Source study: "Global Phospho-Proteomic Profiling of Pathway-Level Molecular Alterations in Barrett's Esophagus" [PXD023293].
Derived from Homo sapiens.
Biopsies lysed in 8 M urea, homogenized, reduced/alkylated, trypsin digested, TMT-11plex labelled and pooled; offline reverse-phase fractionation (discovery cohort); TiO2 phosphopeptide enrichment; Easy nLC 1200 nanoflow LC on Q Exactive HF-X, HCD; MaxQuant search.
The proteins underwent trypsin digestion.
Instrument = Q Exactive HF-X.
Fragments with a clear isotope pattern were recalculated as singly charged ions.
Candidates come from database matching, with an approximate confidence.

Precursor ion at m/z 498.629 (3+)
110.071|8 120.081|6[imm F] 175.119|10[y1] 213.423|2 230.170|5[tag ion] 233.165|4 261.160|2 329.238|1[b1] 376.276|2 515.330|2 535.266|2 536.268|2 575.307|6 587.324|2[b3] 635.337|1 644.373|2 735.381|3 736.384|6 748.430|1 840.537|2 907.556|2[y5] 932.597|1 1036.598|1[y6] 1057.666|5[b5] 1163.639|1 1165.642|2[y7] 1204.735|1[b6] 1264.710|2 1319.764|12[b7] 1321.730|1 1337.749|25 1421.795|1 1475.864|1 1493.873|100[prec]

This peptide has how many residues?
It contains 8 residues.

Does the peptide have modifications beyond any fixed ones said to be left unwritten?
Yes. What should be reported: a TMT 6/10/11-plex tag on the N-terminus and a TMT 6/10/11-plex tag on K5.

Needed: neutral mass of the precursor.
1492.865 Da [(m/z − 1.00728) × 3].

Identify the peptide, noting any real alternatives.
#1 [+229.1629]-VEELK[+229.1629]FDR (almost certain)

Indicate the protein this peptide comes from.
Protein HTATIP2 (HTATIP2, Q9BUP3), residues 154 to 161.

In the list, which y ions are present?
y1, y5, y6 and y7.

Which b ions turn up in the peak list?
b1, b3, b5, b6 and b7.